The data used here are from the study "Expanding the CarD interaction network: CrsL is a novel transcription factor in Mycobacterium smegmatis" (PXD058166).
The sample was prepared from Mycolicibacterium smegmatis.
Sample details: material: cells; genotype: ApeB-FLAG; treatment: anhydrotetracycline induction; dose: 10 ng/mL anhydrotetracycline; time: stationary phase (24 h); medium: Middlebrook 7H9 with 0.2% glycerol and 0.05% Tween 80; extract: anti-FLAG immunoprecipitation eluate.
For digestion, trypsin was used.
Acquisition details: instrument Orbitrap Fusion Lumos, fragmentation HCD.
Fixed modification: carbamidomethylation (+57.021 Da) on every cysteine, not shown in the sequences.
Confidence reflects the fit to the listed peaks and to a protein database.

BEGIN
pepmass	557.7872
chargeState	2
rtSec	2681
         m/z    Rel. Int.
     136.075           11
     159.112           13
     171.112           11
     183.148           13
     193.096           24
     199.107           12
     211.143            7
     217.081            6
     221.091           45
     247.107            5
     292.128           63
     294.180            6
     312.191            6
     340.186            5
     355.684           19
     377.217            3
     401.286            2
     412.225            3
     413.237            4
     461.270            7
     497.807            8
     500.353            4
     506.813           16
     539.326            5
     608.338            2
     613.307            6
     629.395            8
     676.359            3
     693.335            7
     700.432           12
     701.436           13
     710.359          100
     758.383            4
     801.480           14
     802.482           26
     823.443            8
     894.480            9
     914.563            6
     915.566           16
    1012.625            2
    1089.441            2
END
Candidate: GYALPFQYR [98%]
Modified residues: none | Elemental formula: C54H75N13O13 | Error: -0.8 ppm | Backbone bonds with an ion: 4 of 8 | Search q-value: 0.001 | Measured neutral mass: 1113.560 Da | Residues the ladder does not order: G1-Y2, F6-R9
Ion assignments: 136.075 imm Y, 183.148 internal LP-CO, 193.096 a2, 211.143 internal LP, 221.091 b2, 292.128 b3, 355.684 y5++, 412.225 y6++, 613.307 y4, 693.335 y5-NH3, 710.359 y5, 823.443 y6, 894.480 y7
Likely interfering peptide: TPLTAEVLLR (2+), giving 199.107 b2, 312.191 b3, 401.286 y3, 413.237 b4, 500.353 y4, 629.395 y5, 700.432 y6, 801.480 y7, 914.563 y8